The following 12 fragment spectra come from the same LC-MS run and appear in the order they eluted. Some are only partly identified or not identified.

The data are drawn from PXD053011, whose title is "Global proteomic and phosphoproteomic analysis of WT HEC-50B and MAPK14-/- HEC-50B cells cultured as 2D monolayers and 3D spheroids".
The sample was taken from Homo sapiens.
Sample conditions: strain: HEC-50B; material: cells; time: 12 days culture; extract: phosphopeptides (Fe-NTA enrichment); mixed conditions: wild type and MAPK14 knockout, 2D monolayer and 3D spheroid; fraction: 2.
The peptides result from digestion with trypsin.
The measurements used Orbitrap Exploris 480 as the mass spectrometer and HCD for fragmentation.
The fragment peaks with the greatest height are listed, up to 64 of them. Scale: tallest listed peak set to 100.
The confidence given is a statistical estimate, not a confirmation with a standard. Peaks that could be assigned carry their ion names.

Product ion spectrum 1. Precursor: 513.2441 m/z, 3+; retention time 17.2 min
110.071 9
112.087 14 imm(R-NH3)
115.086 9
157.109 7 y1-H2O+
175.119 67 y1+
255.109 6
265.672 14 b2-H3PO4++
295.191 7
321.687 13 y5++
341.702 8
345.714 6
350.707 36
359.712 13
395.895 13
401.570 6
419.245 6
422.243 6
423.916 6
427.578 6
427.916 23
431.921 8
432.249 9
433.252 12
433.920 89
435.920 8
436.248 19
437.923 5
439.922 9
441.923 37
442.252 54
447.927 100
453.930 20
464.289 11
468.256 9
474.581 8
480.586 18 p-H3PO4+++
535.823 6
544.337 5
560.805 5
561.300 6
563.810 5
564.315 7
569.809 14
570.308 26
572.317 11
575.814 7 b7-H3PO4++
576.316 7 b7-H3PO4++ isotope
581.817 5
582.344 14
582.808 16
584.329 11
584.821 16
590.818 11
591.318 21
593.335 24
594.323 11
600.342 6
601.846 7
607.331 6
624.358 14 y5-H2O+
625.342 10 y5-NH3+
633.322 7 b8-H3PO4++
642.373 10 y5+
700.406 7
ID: (tmtpro)-S(ph)RST(ph)PVRDR - 0.70 / (tmtpro)-S(ph)RS(ph)TPVRDR - 0.25
Measured neutral mass: 1536.710 Da

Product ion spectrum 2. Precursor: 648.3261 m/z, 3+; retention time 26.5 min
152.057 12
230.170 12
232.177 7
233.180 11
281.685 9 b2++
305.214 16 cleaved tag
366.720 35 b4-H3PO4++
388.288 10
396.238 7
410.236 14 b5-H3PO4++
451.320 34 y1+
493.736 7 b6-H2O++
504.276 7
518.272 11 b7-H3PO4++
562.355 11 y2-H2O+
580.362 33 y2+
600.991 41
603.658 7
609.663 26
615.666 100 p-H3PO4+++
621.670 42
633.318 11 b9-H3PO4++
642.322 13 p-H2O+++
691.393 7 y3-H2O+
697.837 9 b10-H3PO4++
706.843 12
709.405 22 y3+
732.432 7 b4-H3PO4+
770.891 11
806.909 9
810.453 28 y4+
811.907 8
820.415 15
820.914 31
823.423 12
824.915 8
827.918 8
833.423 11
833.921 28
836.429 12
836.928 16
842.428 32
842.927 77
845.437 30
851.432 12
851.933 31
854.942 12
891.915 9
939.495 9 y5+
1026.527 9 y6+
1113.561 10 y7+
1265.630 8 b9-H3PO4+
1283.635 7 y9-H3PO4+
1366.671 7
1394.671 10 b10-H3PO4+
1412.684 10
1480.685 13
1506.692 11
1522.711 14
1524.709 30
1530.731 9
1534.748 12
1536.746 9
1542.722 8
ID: (tmtpro)-TRTS(ph)SSETEEK(tmtpro) - 0.85 / (tmtpro)-TRT(ph)SSSETEEK(tmtpro) - 0.10
Modifications: a TMTpro tag on the N-terminus, phosphorylation on S4 and a TMTpro tag on K11; Elemental formula: C64[13C]14H134N17[15N]4O33P; Measured neutral mass: 1941.956 Da

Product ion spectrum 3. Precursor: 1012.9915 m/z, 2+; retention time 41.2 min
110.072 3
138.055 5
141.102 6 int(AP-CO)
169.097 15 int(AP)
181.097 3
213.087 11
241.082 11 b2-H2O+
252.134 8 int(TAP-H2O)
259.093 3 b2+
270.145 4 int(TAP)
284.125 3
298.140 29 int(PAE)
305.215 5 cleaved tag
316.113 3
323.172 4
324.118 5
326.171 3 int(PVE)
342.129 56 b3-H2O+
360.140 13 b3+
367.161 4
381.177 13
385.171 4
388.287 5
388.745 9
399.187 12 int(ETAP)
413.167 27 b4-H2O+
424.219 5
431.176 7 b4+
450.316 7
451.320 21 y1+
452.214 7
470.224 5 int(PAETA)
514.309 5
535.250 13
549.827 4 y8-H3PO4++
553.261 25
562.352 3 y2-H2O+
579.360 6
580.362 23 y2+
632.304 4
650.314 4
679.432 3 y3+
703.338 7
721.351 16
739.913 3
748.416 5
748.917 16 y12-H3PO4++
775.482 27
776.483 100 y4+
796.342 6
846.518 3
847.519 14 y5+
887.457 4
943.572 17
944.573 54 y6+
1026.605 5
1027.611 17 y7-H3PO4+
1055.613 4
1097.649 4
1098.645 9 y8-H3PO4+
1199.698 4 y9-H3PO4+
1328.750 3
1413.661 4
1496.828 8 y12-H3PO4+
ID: (ac)-SETAPAETAT(ph)PAPVEK(tmtpro) - 0.99
Modifications: acetylation on the N-terminus, phosphorylation on T10 and a TMTpro tag on K16; Elemental formula: C78[13C]7H139N18[15N]2O34P; Measured neutral mass: 2023.968 Da

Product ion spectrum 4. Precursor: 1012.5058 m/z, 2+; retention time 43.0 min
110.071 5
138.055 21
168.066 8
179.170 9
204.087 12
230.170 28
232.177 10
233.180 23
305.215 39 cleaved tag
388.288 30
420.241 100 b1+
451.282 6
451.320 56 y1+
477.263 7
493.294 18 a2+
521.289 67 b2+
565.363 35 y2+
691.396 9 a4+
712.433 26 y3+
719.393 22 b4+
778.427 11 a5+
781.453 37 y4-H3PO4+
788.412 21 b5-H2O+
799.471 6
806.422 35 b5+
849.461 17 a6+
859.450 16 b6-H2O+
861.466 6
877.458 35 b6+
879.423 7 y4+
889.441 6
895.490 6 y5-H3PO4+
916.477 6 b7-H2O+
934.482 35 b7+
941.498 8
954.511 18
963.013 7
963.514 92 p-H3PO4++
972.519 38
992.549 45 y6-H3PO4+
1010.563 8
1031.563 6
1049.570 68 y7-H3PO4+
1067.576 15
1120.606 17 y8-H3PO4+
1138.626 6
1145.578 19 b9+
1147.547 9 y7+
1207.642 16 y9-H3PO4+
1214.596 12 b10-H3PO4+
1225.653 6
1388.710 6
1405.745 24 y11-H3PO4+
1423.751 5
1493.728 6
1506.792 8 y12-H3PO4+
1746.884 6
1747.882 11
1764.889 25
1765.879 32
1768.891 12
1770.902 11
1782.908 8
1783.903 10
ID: (tmtpro)-DTPTSAGPNS(ph)FNK(tmtpro) - 0.99
Modifications: a TMTpro tag on the N-terminus, phosphorylation on S10 and a TMTpro tag on K13; Elemental formula: C72[13C]14H137N18[15N]4O31P; Measured neutral mass: 2022.997 Da

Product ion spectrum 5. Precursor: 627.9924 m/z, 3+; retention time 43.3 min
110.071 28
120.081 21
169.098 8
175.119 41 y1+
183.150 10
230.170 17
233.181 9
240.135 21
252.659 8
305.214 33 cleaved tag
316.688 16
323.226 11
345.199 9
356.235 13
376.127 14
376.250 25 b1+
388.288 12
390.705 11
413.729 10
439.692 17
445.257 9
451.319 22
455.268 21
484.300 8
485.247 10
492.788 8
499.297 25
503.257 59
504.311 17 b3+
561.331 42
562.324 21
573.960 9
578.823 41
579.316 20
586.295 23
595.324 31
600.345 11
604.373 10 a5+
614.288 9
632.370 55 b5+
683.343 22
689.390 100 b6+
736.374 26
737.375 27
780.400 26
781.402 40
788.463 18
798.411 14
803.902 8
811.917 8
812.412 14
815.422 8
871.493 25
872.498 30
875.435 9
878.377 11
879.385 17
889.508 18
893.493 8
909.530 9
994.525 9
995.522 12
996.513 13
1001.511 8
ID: (tmtpro)-AGAAGGAS(ph)VGGSGLPRGR - 0.45 / (tmtpro)-AGAAGGASVGGS(ph)GLPRGR - 0.40
Measured neutral mass: 1880.955 Da

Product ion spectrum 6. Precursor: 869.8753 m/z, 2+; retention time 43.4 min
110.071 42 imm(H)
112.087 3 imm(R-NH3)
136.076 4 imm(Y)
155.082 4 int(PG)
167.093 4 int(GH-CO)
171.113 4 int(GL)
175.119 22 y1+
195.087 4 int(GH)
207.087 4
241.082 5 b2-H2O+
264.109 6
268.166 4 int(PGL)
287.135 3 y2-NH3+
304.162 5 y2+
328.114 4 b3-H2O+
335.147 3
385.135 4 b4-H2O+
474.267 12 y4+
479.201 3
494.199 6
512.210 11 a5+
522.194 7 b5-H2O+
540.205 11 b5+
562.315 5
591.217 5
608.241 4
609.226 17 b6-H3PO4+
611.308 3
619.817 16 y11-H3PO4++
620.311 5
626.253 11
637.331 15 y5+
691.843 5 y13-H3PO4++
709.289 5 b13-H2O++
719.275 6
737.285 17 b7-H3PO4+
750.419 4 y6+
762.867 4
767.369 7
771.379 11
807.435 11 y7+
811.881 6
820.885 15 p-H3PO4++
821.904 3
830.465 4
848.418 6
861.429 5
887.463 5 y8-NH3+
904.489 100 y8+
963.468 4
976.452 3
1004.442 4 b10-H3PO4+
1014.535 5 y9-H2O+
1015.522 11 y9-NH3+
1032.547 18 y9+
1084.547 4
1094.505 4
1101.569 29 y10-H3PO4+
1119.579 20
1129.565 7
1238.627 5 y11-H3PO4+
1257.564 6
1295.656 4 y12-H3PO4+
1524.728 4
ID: (ac)-SESGHS(ph)QPGLYGIER - 0.95
Modifications: acetylation on the N-terminus and phosphorylation on S6; Elemental formula: C70H108N21O29P; Measured neutral mass: 1737.736 Da

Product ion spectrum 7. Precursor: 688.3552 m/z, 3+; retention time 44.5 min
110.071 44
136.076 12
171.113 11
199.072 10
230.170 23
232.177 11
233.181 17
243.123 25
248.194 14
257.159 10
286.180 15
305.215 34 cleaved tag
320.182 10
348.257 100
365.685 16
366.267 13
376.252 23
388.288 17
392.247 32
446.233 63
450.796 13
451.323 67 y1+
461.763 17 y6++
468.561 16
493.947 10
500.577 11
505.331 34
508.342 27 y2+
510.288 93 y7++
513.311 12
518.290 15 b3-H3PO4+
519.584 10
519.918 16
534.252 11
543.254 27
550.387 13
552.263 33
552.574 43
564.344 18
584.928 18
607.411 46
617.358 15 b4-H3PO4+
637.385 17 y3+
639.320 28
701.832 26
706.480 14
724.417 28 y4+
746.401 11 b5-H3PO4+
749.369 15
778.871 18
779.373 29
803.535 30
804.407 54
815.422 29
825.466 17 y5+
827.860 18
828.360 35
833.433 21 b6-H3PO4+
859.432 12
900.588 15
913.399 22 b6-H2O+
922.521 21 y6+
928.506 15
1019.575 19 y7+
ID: (tmtpro)-GSS(ph)VESLPPTSEGK(tmtpro) - 0.65 / (tmtpro)-GS(ph)SVESLPPTSEGK(tmtpro) - 0.30
Measured neutral mass: 2062.044 Da

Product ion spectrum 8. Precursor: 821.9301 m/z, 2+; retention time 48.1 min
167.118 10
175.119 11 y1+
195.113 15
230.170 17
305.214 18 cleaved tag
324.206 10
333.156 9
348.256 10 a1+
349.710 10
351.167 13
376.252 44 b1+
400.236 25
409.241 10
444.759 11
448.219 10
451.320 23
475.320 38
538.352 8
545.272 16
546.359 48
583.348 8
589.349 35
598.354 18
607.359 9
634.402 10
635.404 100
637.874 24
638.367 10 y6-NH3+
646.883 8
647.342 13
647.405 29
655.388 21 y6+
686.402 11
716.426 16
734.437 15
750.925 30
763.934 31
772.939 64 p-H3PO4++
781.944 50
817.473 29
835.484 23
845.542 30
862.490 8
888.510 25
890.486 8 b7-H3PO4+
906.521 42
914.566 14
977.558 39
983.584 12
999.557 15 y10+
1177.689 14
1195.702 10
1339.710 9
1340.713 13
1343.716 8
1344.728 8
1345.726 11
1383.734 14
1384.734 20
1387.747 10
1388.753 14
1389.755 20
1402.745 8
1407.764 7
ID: (tmtpro)-ATS(ph)GSSLPVGINR - 0.80 / (tmtpro)-AT(ph)SGSSLPVGINR - 0.05
Measured neutral mass: 1641.846 Da

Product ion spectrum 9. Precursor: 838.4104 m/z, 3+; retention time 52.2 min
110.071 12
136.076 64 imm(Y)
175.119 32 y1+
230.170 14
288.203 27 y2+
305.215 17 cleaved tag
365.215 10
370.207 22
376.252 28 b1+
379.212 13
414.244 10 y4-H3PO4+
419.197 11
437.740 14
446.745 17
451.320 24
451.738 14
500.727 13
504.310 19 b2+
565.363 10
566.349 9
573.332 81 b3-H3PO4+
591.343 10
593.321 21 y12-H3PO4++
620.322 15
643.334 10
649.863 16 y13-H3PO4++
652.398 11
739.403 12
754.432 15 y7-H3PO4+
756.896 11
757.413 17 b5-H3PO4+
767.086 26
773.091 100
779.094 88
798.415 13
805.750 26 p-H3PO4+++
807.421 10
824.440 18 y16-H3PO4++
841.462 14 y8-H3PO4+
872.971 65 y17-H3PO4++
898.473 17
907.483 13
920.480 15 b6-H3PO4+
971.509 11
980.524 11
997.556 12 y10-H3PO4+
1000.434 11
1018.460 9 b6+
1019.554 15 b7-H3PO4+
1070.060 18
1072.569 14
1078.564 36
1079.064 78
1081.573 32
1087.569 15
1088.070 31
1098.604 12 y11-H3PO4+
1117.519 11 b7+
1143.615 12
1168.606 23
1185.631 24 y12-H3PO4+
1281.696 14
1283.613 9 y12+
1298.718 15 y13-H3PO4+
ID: (tmtpro)-AQS(ph)PSYVISTGVSPSRGS(ph)LR - 0.75 / (tmtpro)-AQS(ph)PSYVISTGVSPS(ph)RGSLR - 0.10 / (tmtpro)-AQSPS(ph)YVISTGVSPSRGS(ph)LR - 0.05 / (tmtpro)-AQS(ph)PSYVISTGVS(ph)PSRGSLR - 0.05
Measured neutral mass: 2512.209 Da

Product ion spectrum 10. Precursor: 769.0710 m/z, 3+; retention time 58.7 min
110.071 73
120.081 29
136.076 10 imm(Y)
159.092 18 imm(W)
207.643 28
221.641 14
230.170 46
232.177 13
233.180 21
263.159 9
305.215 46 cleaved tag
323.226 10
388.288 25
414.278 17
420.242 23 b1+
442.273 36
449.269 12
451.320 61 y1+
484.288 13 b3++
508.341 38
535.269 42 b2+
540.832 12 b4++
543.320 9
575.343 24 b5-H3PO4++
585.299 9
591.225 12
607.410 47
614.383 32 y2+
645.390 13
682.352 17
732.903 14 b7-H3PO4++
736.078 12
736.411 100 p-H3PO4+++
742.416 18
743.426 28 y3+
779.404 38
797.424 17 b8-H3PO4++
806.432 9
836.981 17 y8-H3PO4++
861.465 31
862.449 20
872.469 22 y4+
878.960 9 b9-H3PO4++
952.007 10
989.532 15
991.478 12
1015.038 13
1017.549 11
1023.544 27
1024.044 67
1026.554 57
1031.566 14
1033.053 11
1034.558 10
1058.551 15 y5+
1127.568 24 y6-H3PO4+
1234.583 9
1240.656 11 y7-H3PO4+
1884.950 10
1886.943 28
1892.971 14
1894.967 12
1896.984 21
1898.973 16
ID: (tmtpro)-DDK(tmtpro)IS(ph)WEEYK(tmtpro) - 0.99
Modifications: a TMTpro tag on the N-terminus, a TMTpro tag on K3, phosphorylation on S5 and a TMTpro tag on K10; Elemental formula: C83[13C]21H161N16[15N]6O33P; Measured neutral mass: 2304.191 Da

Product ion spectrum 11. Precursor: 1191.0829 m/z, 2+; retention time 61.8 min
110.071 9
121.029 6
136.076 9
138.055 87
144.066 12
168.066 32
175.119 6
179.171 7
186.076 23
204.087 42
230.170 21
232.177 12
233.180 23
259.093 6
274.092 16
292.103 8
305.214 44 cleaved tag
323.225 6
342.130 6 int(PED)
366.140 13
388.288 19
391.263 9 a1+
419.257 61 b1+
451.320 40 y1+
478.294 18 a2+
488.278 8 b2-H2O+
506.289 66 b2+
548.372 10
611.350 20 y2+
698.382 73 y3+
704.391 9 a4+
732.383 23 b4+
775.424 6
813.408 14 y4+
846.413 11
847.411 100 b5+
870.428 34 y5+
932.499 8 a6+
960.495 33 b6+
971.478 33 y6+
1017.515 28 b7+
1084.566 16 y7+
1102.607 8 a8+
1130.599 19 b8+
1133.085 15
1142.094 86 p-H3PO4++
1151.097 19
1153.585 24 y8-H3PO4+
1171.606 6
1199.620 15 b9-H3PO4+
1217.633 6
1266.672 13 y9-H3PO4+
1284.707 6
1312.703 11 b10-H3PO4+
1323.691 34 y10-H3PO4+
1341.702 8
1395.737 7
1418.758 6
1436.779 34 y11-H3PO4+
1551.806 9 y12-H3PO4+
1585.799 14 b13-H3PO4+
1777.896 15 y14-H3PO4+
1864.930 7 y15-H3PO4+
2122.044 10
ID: (tmtpro)-NSPEDLGLS(ph)LTGDSC(cam)K(tmtpro) - 0.98
Modifications: a TMTpro tag on the N-terminus, phosphorylation on S9, carbamidomethylation on C15 and a TMTpro tag on K16; Elemental formula: C84[13C]14H164N21[15N]4O38PS; Measured neutral mass: 2380.151 Da

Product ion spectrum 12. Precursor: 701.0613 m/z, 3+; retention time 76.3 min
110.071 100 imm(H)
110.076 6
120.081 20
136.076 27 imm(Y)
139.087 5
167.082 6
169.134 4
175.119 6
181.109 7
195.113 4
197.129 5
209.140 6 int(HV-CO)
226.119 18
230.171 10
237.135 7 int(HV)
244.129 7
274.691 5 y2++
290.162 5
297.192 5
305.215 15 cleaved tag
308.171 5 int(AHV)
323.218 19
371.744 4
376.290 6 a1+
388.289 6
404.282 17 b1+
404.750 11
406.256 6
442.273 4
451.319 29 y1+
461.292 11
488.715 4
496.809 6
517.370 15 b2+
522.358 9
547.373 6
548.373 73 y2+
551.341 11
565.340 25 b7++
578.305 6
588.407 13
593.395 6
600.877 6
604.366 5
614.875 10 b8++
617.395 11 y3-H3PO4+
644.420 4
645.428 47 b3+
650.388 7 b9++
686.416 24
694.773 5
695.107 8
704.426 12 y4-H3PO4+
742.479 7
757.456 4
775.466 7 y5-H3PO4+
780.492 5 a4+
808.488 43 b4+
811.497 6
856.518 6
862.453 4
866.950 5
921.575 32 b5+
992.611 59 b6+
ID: (tmtpro)-VIQYLAHVASS(ph)PK(tmtpro) - 0.90 / (tmtpro)-VIQYLAHVAS(ph)SPK(tmtpro) - 0.05
Modifications: a TMTpro tag on the N-terminus, phosphorylation on S11 and a TMTpro tag on K13; Elemental formula: C81[13C]14H156N19[15N]4O27P; Measured neutral mass: 2100.162 Da